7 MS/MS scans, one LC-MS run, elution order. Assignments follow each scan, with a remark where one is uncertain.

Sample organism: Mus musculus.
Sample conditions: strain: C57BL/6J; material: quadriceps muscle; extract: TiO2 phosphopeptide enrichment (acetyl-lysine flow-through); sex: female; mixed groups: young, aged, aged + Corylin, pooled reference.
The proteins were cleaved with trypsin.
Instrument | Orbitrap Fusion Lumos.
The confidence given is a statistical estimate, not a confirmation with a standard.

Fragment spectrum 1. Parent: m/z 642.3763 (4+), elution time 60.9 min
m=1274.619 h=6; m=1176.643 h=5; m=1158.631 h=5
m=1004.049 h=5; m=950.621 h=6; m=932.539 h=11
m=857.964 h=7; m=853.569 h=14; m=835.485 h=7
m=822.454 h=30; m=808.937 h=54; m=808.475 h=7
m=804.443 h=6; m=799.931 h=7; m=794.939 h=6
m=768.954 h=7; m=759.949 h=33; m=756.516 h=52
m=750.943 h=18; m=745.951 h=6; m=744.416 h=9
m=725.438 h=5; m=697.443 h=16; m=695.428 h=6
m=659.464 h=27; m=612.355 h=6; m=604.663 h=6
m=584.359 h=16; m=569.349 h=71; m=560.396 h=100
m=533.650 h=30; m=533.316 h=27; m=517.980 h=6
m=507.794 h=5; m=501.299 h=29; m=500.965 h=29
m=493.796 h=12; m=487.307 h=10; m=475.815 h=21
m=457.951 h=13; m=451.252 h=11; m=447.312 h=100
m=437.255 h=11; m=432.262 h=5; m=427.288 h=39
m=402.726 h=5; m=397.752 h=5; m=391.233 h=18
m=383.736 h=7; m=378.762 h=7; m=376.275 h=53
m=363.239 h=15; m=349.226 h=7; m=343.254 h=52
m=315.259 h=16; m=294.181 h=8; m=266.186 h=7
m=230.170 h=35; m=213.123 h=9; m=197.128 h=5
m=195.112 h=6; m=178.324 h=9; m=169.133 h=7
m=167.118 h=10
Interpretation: (+229.16)-IPEPSS(+79.97)PIK(+229.16)EPPPVLAK(+229.16)
Estimated probability: 80%
Alternative assignments: (+229.16)-IPEPS(+79.97)SPIK(+229.16)EPPPVLAK(+229.16), 15%
Too few site-determining ions to place the modification firmly.
Protein match: Myopalladin (Mypn, Q5DTJ9) | Species: Mus musculus
Fragment matches, taking the likeliest candidate:
167.118,int PP-CO
169.133,int PV-CO
195.112,int PP
197.128,int PV
230.170,cleaved tag
294.181,int PPV
315.259,a1
343.254,b1
376.275,y1
378.762,y5^2
391.233,int PPPV
427.288,y6^2
447.312,y2
475.815,y7^2
487.307,int K(+229.16)E
560.396,y3
569.349,b3
584.359,int K(+229.16)EP
659.464,y4
695.428,b9-H3PO4^2
697.443,int PIK(+229.16)E
744.416,b9^2
756.516,y5
759.949,b10-H3PO4^2
799.931,b10-H2O^2
808.475,b11-H3PO4^2
808.937,b10^2
822.454,b6-H3PO4
853.569,y6
950.621,y7
1004.049,b14^2

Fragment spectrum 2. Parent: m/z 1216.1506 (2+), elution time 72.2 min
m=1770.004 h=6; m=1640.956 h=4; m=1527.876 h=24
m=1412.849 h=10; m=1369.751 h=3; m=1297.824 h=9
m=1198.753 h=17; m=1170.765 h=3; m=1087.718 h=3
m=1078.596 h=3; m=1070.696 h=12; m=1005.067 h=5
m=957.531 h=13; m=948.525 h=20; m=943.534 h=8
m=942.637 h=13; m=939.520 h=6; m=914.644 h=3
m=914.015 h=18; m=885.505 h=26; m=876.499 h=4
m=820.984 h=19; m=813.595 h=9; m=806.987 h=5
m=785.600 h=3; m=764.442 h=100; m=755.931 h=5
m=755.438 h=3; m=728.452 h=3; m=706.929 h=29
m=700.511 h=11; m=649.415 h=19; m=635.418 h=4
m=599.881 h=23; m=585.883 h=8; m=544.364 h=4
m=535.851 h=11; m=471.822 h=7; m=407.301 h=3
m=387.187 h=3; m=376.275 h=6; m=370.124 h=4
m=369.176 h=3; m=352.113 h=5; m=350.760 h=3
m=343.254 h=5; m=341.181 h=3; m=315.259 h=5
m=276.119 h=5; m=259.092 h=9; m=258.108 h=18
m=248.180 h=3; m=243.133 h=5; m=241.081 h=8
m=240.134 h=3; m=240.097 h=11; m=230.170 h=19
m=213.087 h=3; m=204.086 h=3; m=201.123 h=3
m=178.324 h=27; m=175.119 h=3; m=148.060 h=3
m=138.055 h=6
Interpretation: (+229.16)-IK(+229.16)LEQQVDDLEGSLEQE
Estimated probability: 99%
Theoretical neutral mass: 2430.2895 Da
Fragment matches:
148.060,y1
201.123,int SL
230.170,cleaved tag
243.133,int LE
258.108,y2-H2O
259.092,y2-NH3
276.119,y2
315.259,a1
343.254,b1
387.187,int LEGS
700.511,b2
706.929,b8^2
728.452,int K(+229.16)LEQ
755.438,b9-H2O^2
755.931,b9-NH3^2
764.442,b9^2
785.600,a3
813.595,b3
820.984,b10^2
876.499,b11-H2O^2
885.505,b11^2
914.015,b12^2
914.644,a4
942.637,b4
948.525,b13-H2O^2
957.531,b13^2
1005.067,b14-H2O^2
1070.696,b5
1078.596,b15^2
1170.765,a6
1198.753,b6
1297.824,b7
1412.849,b8
1527.876,b9
1640.956,b10
1770.004,b11

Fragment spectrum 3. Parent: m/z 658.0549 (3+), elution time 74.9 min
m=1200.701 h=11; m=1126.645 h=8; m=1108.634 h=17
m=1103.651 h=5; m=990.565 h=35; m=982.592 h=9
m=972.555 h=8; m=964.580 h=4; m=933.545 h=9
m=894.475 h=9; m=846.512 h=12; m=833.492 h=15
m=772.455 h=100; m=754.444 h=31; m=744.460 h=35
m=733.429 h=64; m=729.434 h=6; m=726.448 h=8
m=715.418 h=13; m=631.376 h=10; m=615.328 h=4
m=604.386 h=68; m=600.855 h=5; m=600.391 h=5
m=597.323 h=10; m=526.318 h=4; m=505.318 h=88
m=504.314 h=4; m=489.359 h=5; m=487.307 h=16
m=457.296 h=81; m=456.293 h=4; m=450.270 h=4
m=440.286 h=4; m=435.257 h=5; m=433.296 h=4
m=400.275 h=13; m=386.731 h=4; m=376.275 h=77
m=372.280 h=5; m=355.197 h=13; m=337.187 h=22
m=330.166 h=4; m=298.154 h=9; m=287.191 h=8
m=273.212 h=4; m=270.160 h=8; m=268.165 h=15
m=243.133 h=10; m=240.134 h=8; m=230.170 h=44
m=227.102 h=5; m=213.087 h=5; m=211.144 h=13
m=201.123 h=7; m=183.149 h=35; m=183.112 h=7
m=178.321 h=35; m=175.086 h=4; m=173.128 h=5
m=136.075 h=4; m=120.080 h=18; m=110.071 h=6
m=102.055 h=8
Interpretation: (+229.16)-GIGW(+15.99)IPIGSLEVEK(+229.16)
Estimated probability: 75%
Alternative assignments: none of these, 25%
Fragment matches:
102.055,immonium E
173.128,int SL-CO
183.112,int SL-H2O
183.149,int IP-CO
201.123,int SL
211.144,int IP
230.170,cleaved tag
243.133,int LE
268.165,int PIG
287.191,b1
330.166,int SLE
355.197,int PIGS
372.280,a2
376.275,y1
400.275,b2
457.296,b3
487.307,y2-H2O
505.318,y2
597.323,int PIGSLE
600.855,y9^2
604.386,y3
715.418,y4-H2O
733.429,y4
744.460,a5
754.444,b5-H2O
772.455,b5
846.512,y5
933.545,y6
964.580,b7-H2O
972.555,y7-H2O
982.592,b7
990.565,y7
1103.651,y8
1108.634,b9-H2O
1126.645,b9
1200.701,y9

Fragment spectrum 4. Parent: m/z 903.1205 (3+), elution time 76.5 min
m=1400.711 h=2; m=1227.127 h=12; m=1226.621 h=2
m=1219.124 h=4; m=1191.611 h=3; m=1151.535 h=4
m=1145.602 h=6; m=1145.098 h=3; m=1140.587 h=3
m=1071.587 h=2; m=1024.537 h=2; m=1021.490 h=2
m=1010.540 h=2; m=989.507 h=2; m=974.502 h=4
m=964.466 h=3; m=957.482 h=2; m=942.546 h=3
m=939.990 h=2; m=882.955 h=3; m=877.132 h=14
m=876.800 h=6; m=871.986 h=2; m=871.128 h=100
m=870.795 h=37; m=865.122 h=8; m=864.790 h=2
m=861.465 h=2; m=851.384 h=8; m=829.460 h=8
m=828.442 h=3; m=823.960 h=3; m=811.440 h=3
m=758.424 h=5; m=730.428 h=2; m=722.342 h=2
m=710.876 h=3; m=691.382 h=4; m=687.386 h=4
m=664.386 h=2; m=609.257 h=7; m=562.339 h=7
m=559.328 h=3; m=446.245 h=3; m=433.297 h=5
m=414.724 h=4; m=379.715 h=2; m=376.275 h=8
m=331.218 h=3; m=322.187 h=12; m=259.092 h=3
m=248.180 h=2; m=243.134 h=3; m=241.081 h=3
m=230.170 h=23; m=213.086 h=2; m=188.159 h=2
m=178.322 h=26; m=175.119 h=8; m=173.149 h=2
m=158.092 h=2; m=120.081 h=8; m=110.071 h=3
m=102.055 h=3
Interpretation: (+229.16)-TC(+45.99)EIEIGQLK(+229.16)EQS(+79.97)VLEFR with an M+1 precursor
Estimated probability: 65%
Alternative assignments: (+229.16)-TC(+45.99)EIEIGQ(+0.98)LK(+229.16)EQS(+79.97)VLEFR, 25%
Deamidation and a 13C precursor both add about 1 Da.
Protein match: Titin (Ttn, A2ASS6) | Species: Mus musculus
Fragment matches, taking the likeliest candidate:
102.055,immonium E
120.081,immonium F
158.092,y1-NH3
175.119,y1
230.170,cleaved tag
322.187,y2
331.218,b1
609.257,b3
722.342,b4
730.428,y10-H3PO4^2
851.384,b5
964.466,b6
989.507,y8-H3PO4
1021.490,b7

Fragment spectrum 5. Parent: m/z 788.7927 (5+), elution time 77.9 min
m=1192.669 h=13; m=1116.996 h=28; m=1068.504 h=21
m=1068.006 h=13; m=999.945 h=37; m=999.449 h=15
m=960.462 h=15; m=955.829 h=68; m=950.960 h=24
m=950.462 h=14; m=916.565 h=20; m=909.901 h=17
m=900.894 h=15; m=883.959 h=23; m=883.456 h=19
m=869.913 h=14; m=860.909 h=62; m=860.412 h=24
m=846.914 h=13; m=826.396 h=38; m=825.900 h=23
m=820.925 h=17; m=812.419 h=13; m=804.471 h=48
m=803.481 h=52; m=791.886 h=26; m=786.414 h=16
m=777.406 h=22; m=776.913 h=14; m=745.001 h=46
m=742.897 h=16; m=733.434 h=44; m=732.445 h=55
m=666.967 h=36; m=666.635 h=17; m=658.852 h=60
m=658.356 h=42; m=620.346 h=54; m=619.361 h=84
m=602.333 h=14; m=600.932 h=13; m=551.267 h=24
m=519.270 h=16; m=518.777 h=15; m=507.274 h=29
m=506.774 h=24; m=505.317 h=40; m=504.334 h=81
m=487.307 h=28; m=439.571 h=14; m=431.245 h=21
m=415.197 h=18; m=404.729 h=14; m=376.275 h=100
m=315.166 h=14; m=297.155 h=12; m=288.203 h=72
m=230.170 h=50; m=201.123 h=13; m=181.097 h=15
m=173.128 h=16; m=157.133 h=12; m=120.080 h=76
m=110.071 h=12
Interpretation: (+229.16)-SNPSHQ(+0.98)RPLS(+79.97)PASC(+45.99)PTFSLNSLASSTLALDQK(+229.16)
Estimated probability: 70%
Alternative assignments: (+229.16)-SN(+0.98)PSHQRPLS(+79.97)PASC(+45.99)PTFSLNSLASSTLALDQK(+229.16), 15%; none of these, 15%
Protein match: Muscular LMNA-interacting protein (Mlip, Q5FW52) | Species: Mus musculus
Fragment matches, taking the likeliest candidate:
110.071,immonium H
120.080,immonium F
173.128,int SL-CO
201.123,int SL
230.170,cleaved tag
297.155,int SLN-H2O
315.166,int SLN
376.275,y1
431.245,b2
487.307,y2-NH3
504.334,y2
519.270,b7^2
602.333,y3-NH3
619.361,y3
658.852,b10-H3PO4^2
732.445,y4
742.897,b12-H3PO4^2
786.414,b13-H3PO4^2
791.886,b12^2
803.481,y5
826.396,b13-H2O^2
860.909,b14-H3PO4^2
900.894,b14-H2O^2
909.901,b14^2
916.565,y6
999.945,b16-H2O^2
1116.996,b18-H2O^2

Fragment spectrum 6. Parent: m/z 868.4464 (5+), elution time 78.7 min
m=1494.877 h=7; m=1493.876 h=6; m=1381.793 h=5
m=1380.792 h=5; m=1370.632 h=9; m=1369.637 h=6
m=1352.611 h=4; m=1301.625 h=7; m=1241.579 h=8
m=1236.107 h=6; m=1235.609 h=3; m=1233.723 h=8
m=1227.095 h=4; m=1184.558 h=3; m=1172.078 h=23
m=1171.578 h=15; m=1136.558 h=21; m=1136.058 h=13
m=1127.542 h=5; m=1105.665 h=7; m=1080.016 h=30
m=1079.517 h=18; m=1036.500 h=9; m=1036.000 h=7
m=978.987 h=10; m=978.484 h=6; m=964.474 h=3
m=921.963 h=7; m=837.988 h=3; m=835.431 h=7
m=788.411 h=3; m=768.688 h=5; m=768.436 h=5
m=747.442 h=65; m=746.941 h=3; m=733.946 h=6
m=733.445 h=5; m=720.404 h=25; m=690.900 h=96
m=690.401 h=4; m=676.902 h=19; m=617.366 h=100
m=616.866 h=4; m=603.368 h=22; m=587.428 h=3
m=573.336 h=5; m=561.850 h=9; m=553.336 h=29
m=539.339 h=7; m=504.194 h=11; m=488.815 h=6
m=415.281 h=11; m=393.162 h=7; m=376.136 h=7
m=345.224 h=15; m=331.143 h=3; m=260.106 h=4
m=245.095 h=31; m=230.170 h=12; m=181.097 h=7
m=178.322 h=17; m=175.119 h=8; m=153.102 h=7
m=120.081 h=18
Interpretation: (+229.16)-K(+229.16)IEFEQFLPM(+15.99)MQAISN(+0.98)NK(+229.16)DQGGYEDFVEGLR
Estimated probability: 55%
Alternative assignments: (+229.16)-K(+229.16)IEFEQFLPM(+15.99)MQAISNN(+0.98)K(+229.16)DQGGYEDFVEGLR, 15%; (+229.16)-K(+229.16)IEFEQFLPM(+15.99)MQAISNNK(+229.16)DQ(+0.98)GGYEDFVEGLR, 15%; (+229.16)-K(+229.16)IEFEQFLPMM(+15.99)QAISNNK(+229.16)DQ(+0.98)GGYEDFVEGLR, 10%
Too few site-determining ions to place the modification firmly.
Protein match: Myosin light chain 1/3, skeletal muscle isoform (Myl1, P05977) | Species: Mus musculus
Fragment matches, taking the likeliest candidate:
120.081,immonium F
175.119,y1
230.170,cleaved tag
245.095,int PM(+15.99)
260.106,int MQ
331.143,int MQA
345.224,y3
376.136,int PM(+15.99)M
415.281,b3^2
488.815,b4^2
504.194,int PM(+15.99)MQ
553.336,b5^2
573.336,y5
587.428,b1
617.366,b6^2
690.900,b7^2
720.404,y6
747.442,b8^2
835.431,y7
964.474,y8
978.484,y15^2
978.987,y15^2 13C
1036.000,y16^2
1036.500,y16^2 13C
1079.517,y17^2
1080.016,y17^2 13C
1105.665,b5
1127.542,y9
1136.058,y18^2
1136.558,y18^2 13C
1171.578,y19^2
1172.078,y19^2 13C
1184.558,y10
1227.095,y20-NH3^2
1233.723,b6
1235.609,y20^2
1236.107,y20^2 13C
1241.579,y11
1352.611,y12-NH3
1369.637,y12
1370.632,y12 13C
1380.792,b7
1381.793,b7 13C
1493.876,b8
1494.877,b8 13C

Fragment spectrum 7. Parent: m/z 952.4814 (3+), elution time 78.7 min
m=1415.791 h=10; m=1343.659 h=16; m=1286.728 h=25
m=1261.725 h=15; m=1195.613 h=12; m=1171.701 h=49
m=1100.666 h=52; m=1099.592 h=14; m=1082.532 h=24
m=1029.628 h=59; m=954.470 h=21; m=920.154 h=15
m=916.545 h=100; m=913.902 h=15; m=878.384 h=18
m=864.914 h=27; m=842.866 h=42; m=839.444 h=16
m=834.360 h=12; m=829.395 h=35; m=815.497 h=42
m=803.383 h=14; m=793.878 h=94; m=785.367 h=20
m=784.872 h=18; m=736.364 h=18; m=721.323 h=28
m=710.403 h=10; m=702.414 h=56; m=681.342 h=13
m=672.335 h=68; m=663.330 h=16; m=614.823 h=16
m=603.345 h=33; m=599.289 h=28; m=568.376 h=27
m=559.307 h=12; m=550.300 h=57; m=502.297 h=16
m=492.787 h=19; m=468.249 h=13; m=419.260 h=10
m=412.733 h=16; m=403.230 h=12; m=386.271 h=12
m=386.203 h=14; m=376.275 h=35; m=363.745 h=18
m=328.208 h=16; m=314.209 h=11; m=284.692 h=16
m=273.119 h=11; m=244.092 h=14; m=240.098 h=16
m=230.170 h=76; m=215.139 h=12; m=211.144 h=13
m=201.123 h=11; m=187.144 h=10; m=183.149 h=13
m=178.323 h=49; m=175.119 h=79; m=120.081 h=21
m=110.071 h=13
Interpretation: (+229.16)-RLS(+79.97)SVTEDEDQDAALTIVTVLDR
Estimated probability: 90%
Alternative assignments: (+229.16)-RLSS(+79.97)VTEDEDQDAALTIVTVLDR, 5%
Too few site-determining ions to place the modification firmly.
Theoretical neutral mass: 2854.4164 Da | Protein match: Caveolae-associated protein 4 (Cavin4, A2AMM0) | Species: Mus musculus
Fragment matches, taking the likeliest candidate:
175.119,y1
187.144,int LT-CO
201.123,int VT
215.139,int LT
230.170,cleaved tag
244.092,int DQ
273.119,y2-NH3
284.692,b3-H3PO4^2
314.209,int TIV
328.208,b4-H3PO4^2
386.203,y3-NH3
386.271,b1
403.230,y3
468.249,b6-H2O^2
492.787,b7-H3PO4^2
502.297,y4
550.300,b8-H3PO4^2
568.376,b3-H3PO4
599.289,b8^2
603.345,y5
614.823,b9-H3PO4^2
672.335,b10-H3PO4^2
702.414,y6
721.323,b10^2
736.364,b4-NH3
793.878,b12-H3PO4^2
815.497,y7
829.395,b13-H3PO4^2
834.360,b12-NH3^2
842.866,b12^2
864.914,b14-H3PO4^2
878.384,b13^2
913.902,b14^2
916.545,y8
1029.628,y9
1099.592,b8-H3PO4
1100.666,y10
1171.701,y11
1286.728,y12
1343.659,b10-H3PO4